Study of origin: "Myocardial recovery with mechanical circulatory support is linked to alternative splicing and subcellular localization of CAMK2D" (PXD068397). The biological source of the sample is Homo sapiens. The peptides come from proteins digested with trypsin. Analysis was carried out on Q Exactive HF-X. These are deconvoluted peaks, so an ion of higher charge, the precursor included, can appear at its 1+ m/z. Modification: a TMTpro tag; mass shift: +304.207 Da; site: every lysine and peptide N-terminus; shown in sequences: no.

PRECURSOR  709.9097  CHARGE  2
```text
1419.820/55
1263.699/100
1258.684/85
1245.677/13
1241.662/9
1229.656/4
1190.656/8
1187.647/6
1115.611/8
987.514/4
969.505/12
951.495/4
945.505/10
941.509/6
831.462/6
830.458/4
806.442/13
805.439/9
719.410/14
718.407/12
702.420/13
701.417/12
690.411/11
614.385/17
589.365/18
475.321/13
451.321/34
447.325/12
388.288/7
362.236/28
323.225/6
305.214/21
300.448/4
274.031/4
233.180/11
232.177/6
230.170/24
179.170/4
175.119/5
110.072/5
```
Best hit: GINESYK
Estimated probability: 0.99
Monoisotopic mass: 1417.8062 Da
Explained intensity: 30%
Cleavages seen: 6 of 6
Assignments: y1 451.321, b1 362.236, tag ion 305.214, b3 589.365, y2 614.385, b2 475.321, a2 447.325, b4 718.407, y3 701.417, a4 690.411, b5 805.439, y4 830.458